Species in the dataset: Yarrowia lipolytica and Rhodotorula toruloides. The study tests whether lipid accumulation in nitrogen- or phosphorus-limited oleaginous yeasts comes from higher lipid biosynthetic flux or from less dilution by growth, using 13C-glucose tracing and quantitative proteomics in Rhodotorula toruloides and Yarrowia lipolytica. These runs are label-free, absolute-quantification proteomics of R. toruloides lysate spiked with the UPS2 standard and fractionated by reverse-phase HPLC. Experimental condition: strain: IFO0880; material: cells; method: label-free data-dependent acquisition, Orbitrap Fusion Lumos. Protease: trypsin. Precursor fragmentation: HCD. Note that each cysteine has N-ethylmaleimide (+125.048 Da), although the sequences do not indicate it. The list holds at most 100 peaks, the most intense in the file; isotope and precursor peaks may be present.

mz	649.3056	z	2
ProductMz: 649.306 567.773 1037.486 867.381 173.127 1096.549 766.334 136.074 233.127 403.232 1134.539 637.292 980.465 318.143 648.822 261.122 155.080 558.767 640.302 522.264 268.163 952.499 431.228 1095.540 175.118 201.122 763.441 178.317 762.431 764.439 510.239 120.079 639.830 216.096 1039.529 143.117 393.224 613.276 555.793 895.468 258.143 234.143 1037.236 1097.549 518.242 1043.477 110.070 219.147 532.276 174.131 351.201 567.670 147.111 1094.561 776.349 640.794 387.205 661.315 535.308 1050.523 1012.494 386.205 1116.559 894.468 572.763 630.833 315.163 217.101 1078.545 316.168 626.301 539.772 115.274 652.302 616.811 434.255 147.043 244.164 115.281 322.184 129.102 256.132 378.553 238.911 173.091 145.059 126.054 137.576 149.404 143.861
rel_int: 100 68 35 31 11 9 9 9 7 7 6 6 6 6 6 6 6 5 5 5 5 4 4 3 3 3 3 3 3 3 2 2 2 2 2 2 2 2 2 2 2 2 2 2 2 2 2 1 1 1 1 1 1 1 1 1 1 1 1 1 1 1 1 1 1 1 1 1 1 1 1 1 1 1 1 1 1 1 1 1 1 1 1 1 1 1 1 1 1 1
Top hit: YPGLTEDEAFR 0.99
Mods: none
Monoisotopic mass: 1296.5986 Da
Precursor mass error: -1.5 ppm
Bonds covered: 10 of 10
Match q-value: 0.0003
Ions assigned: [(649.306, "precursor++"), (567.773, "y10++"), (1037.486, "y9"), (867.381, "y7"), (766.334, "y6"), (136.074, "immonium Y"), (233.127, "a2"), (403.232, "a4"), (1134.539, "y10"), (637.292, "y5"), (980.465, "y8"), (318.143, "b3"), (261.122, "b2"), (155.080, "int. PG"), (558.767, "y10-H2O++"), (640.302, "precursor-H2O++"), (522.264, "y4"), (268.163, "int. PGL"), (431.228, "b4"), (175.118, "y1"), (510.239, "y9-H2O++"), (120.079, "immonium F"), (393.224, "y3"), (613.276, "int. PGLTED"), (532.276, "b5"), (776.349, "b7"), (640.794, "precursor-NH3++"), (661.315, "b6"), (322.184, "y2")]